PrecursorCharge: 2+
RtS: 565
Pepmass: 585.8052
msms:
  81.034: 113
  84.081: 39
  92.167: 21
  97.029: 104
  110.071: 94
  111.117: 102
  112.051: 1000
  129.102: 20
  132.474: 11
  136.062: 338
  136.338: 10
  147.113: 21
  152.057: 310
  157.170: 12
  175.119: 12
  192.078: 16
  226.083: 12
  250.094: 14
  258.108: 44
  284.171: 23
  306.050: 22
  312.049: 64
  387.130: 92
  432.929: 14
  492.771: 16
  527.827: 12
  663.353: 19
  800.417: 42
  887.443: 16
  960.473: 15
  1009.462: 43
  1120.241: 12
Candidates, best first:
* ADALHHEIHK - 0.45
* ADAIHHEIHK - 0.45
Measured neutral mass: 1169.596 Da
What each peak is (best match):
147.113 → y1+ +K
284.171 → y2+ +H
663.353 → y5+ +HEI
800.417 → y6+ +H
492.771 → y8++ +AL
258.108 → b3+ +ADA
887.443 → b8+
129.102 → y1-H2O+
84.081 → imm(K-NH3)
110.071 → imm(H)

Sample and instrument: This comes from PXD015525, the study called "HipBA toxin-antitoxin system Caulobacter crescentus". Sample: Caulobacter vibrioides NA1000. Sample conditions: strain: NA1000; material: cells; genotype: wild type; time: exponential phase; medium: PYE; extract: SCX fraction, IMAC phosphopeptide enrichment. The digest was prepared with trypsin. Measured on Q Exactive (HCD).